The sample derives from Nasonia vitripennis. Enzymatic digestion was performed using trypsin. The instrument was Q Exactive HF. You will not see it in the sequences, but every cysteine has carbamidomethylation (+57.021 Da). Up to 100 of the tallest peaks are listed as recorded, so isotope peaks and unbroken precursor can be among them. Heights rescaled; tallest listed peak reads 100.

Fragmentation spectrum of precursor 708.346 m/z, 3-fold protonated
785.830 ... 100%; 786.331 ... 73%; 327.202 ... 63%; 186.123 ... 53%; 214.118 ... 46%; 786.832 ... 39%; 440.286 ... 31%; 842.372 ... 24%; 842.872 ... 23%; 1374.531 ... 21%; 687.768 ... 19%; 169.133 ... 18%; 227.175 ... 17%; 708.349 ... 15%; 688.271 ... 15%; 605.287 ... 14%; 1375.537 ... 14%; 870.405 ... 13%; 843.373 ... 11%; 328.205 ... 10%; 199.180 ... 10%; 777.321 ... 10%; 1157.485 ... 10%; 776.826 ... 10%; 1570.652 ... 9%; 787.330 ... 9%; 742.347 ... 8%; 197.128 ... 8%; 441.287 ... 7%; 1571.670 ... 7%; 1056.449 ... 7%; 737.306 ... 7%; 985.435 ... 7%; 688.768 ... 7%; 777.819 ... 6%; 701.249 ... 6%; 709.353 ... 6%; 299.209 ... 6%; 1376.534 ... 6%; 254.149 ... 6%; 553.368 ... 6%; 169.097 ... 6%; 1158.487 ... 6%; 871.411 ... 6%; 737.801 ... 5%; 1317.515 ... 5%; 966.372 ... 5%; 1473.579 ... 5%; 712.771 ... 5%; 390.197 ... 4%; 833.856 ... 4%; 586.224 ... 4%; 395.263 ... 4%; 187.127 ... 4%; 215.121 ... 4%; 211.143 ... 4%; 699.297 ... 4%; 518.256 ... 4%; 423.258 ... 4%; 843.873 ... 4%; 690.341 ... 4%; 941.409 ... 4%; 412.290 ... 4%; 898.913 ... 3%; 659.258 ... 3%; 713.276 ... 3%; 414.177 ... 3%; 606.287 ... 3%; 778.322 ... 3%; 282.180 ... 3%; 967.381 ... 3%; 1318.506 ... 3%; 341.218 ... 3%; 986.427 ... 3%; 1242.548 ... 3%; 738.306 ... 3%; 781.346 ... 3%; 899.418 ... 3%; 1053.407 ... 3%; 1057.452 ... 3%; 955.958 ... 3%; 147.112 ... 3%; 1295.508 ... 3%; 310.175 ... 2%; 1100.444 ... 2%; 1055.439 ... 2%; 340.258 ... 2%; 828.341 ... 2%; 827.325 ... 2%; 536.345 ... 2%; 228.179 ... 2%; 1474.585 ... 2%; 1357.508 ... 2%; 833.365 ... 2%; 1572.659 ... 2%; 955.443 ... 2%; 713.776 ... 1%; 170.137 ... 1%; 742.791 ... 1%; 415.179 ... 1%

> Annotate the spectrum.
147.112,y1
390.197,y3
518.256,y4
605.287,y5
742.347,y6
870.405,y8
985.435,y9
1157.485,y11
1317.515,y12
659.258,y12++
1374.531,y13
687.768,y13++
737.306,y14++
1570.652,y15
785.830,y15++
842.372,y16++
898.913,y17++
214.118,b2
327.202,b3
440.286,b4
553.368,b5
1357.508,y13-NH3
776.826,y15-H2O++
833.365,y16-H2O++
833.856,y16-NH3++
310.175,b3-NH3
423.258,b4-NH3
536.345,b5-NH3
186.123,a2
299.209,a3
412.290,a4
169.133,PV-CO internal
197.128,PV internal
199.180,LL-CO internal
211.143,LP internal
227.175,LL internal
254.149,PVG internal
340.258,LLL internal
414.177,PVGC internal
586.224,PVGCGD internal
170.137,PV-CO internal iso1
187.127,a2 iso1
215.121,b2 iso1
228.179,LL internal iso1
328.205,b3 iso1
415.179,PVGC internal iso1
441.287,b4 iso1
606.287,y5 iso1
688.271,y13++ iso1
688.768,y13++ iso2
777.321,y15-H2O++ iso1
777.819,y15-H2O++ iso2
778.322,y15-H2O++ iso3
786.331,y15++ iso1
786.832,y15++ iso2
787.330,y15++ iso3
842.872,y16++ iso1
843.373,y16++ iso2
843.873,y16++ iso3
871.411,y8 iso1
899.418,y17++ iso1
1158.487,y11 iso1
1375.537,y13 iso1
1376.534,y13 iso2

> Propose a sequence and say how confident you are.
{"NVLLLPVGCGDDGAHSQNEK": "99%"}

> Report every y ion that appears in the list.
y1, y3, y4, y5, y6, y8, y9, y11, y12, y13, y14, y15, y16 and y17.